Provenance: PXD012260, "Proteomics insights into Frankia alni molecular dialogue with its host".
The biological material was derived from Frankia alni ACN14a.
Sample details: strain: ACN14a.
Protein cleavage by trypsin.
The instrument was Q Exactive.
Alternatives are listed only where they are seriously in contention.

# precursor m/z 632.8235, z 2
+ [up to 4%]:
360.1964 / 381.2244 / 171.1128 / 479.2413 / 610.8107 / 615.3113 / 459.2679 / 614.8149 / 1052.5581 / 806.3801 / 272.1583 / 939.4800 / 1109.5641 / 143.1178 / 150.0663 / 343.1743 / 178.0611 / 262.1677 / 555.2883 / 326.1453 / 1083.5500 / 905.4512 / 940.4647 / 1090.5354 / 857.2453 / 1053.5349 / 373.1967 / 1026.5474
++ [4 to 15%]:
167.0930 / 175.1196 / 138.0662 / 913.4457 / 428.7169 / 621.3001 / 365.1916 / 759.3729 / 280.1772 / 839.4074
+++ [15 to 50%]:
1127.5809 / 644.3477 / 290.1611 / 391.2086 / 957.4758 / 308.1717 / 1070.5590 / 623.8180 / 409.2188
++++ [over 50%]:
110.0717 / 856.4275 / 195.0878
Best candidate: HGLTPDGQVGQR (confident)
Modified residues: none | Calculated mass: 1263.6320 Da | Error: +0.4 ppm | Share of listed intensity explained: 94% | Bonds covered: 9 of 11 | Observed mass: 1263.632 Da | Stretches of unproven order: G7-Q8, G10-Q11
Labelled peaks:
110.0717,H immonium
143.1178,int(GL-CO)
167.0930,a(2)
171.1128,int(GL)
175.1196,y(1)
195.0878,b(2)
272.1583,int(GLT)
280.1772,a(3)
290.1611,b(3)-H2O
308.1717,b(3)
343.1743,y(3)-NH3
360.1964,y(3)
381.2244,a(4)
391.2086,b(4)-H2O
409.2188,b(4)
428.7169,y(8) 2+
459.2679,y(4)
479.2413,y(9) 2+
555.2883,y(11)-H2O 2+
621.3001,b(6)
623.8180,p-H2O 2+
644.3477,y(6)
759.3729,y(7)
806.3801,b(8)
839.4074,y(8)-NH3
856.4275,y(8)
905.4512,b(9)
957.4758,y(9)
1052.5581,y(10)-H2O
1053.5349,y(10)-NH3
1070.5590,y(10)
1090.5354,b(11)
1109.5641,y(11)-H2O
1127.5809,y(11)